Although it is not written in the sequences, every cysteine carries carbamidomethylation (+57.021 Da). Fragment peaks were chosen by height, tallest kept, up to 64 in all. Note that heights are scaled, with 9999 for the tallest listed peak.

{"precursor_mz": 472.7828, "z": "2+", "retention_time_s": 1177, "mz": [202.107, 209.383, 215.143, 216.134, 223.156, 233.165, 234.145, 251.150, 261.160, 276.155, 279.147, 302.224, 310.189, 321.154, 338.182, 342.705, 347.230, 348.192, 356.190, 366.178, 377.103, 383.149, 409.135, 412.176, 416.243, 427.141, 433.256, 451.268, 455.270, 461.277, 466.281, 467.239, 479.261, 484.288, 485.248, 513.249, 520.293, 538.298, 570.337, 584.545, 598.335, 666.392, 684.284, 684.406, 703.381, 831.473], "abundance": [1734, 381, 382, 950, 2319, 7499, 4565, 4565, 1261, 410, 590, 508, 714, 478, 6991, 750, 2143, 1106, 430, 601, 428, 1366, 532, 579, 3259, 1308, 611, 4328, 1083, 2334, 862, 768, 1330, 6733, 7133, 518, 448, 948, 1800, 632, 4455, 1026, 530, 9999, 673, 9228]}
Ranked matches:
* IFK[Lactyl]HISK - 75%
* other - 25%
Observed mass: 943.551 Da
Fragment matches: 216.134 y2-H2O, 223.156 internal-HI-CO, 233.165 a2, 234.145 y2, 251.150 internal-HI, 261.160 b2, 310.189 internal-K[Lactyl]H-CO, 338.182 internal-K[Lactyl]H, 342.705 y5++, 347.230 y3, 348.192 internal-FK[Lactyl], 416.243 y6++, 451.268 internal-K[Lactyl]HI, 461.277 b3, 466.281 y4-H2O, 484.288 y4, 485.248 internal-FK[Lactyl]H, 538.298 internal-K[Lactyl]HIS, 570.337 a4, 598.335 b4, 666.392 y5-H2O, 684.406 y5, 831.473 y6

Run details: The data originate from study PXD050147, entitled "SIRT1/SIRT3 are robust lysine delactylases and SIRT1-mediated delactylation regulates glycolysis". organism=Homo sapiens. Recorded for this sample: strain: HepG2; material: cells; health: hepatoblastoma; genotype: wild type; extract: lysine lactylation peptide enrichment (pan anti-Kla). Protease: trypsin. Instrument and fragmentation method: Q Exactive HF, HCD.